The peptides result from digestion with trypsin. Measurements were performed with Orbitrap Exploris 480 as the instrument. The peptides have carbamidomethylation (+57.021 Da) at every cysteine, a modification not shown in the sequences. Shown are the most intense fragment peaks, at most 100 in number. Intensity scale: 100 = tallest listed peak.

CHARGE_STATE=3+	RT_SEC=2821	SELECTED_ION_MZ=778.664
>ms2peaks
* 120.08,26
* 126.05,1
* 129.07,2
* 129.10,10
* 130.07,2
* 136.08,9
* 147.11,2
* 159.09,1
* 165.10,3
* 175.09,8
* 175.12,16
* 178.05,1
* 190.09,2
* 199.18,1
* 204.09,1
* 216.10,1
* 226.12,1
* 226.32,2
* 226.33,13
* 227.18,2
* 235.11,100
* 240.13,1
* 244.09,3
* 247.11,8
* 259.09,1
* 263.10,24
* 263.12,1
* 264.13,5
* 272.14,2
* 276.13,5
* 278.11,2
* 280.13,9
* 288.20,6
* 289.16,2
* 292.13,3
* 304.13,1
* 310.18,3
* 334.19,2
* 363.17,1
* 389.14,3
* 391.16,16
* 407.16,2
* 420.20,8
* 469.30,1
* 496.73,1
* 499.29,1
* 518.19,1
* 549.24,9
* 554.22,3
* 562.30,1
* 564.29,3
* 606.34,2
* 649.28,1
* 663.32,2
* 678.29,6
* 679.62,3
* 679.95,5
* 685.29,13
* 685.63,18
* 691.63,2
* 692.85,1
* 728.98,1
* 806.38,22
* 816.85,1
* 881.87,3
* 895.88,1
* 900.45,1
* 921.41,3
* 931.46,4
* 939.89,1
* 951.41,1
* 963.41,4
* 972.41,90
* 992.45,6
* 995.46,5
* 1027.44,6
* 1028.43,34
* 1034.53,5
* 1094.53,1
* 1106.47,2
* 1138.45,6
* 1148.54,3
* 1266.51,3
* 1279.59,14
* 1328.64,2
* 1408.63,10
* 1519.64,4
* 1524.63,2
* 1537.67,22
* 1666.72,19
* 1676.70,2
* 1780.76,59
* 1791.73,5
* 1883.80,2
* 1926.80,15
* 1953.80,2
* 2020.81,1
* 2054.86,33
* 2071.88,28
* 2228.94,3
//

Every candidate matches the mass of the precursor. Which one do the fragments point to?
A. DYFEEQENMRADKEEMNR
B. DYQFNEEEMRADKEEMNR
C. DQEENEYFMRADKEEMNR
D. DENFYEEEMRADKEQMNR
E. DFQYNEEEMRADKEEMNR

E. The b and y ion matches total 12 for A, 18 for B, 12 for C, 3 for D and 20 for E.

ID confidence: 99%
Fragment ions:
120.08: immonium F
136.08: immonium Y
175.12: y1
216.10: int. NE-28
235.11: a2
244.09: int. NE
259.09: int. EE
263.10: b2
264.13: int. QY-28
272.14: y2-17
276.13: int. FQ
278.11: int. YN
289.16: y2
292.13: int. QY
363.17: a3
389.14: int. YNE-18
391.16: b3
407.16: int. YNE
420.20: y3
496.73: y8^2
549.24: y4
554.22: b4
678.29: y5
806.38: y6
881.87: y14-18^2
921.41: y7
963.41: y15-18^2
972.41: y15^2
992.45: y8
1027.44: y16-18^2
1148.54: y9
1279.59: y10
1408.63: y11
1537.67: y12
1666.72: y13
1780.76: y14
1926.80: y15-17
2054.86: y16-17
2071.88: y16